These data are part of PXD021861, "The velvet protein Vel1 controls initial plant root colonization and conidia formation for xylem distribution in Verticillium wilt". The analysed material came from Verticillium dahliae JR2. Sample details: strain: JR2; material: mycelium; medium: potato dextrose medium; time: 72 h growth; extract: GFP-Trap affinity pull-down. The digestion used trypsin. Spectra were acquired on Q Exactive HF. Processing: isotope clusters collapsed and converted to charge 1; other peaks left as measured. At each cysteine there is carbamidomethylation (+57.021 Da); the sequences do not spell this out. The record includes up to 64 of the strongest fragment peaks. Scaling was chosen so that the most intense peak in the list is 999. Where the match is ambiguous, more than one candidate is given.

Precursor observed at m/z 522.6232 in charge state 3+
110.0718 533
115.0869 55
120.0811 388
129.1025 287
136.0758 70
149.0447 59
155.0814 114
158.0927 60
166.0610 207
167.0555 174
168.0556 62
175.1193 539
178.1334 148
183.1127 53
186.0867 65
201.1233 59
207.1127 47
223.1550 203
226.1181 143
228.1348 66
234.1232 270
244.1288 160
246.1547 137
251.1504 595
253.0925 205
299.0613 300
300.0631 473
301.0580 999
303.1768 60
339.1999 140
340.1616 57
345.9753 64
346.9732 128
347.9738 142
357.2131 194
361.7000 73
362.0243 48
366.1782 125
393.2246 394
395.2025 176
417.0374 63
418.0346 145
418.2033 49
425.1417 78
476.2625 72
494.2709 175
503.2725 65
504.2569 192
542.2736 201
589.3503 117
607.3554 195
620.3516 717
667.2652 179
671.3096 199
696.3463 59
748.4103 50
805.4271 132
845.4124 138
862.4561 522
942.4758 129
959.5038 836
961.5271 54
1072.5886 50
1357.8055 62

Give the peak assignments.
imm(H) at 110.0718 | imm(F) at 120.0811 | int. PG at 155.0814 | y1-NH3+ at 158.0927 | y1+ at 175.1193 | int. GQ at 186.0867 | a2+ at 223.1550 | int. QV at 228.1348 | int. DK at 244.1288 | y2+ at 246.1547 | b2+ at 251.1504 | int. HD at 253.0925 | int. PGGQ at 340.1616 | int. DKL at 357.2131 | b3+ at 366.1782 | y3+ at 393.2246 | b4-H2O+ at 476.2625 | b4+ at 494.2709 | y4-H2O+ at 503.2725 | y4-NH3+ at 504.2569 | b5-H2O+ at 589.3503 | b5+ at 607.3554 | y5+ at 620.3516 | y6+ at 748.4103 | y7+ at 805.4271 | y8+ at 862.4561 | y9-NH3+ at 942.4758 | y9+ at 959.5038 | y10+ at 1072.5886

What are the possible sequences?
LHDKLPGGQVQFAR (99%)

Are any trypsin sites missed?
Uncut after K4; total 1.

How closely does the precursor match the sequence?
Theoretical m/z 522.6231; mass error +0.2 ppm.